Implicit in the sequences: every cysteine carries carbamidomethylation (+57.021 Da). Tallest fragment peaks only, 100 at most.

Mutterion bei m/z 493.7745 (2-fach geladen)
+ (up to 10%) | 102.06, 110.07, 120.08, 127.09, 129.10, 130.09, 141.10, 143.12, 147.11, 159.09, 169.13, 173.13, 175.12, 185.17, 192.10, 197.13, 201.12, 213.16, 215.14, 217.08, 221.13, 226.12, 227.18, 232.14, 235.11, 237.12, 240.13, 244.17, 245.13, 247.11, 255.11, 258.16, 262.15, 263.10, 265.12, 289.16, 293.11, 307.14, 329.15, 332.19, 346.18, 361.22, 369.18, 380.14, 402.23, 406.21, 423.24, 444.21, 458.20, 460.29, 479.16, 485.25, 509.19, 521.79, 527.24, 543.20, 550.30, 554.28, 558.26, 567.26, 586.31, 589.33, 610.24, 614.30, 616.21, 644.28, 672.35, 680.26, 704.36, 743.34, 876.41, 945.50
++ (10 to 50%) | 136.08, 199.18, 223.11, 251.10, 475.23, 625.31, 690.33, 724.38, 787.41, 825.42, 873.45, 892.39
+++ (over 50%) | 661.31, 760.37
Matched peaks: E immonium 102.06, W immonium 159.09, y1 175.12, int. IV-CO 185.17, a2 199.18, int. IV 213.16, b2 227.18, y2 289.16, y4-NH3 458.20, y4 475.23, y5-NH3 644.28, y5 661.31, y6-NH3 743.34, y6 760.37, y7 873.45
Assignment: LIVWGENR - 99%
PTMs: none | Intensity explained: 42% | Precursor neutral mass: 985.534 Da

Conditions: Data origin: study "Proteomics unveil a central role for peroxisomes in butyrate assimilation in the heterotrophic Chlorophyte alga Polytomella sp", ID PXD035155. The sample analysed here came from Polytomella sp. SAG 198.80. Protease for the digest: trypsin. MS/MS acquired on Q Exactive HF.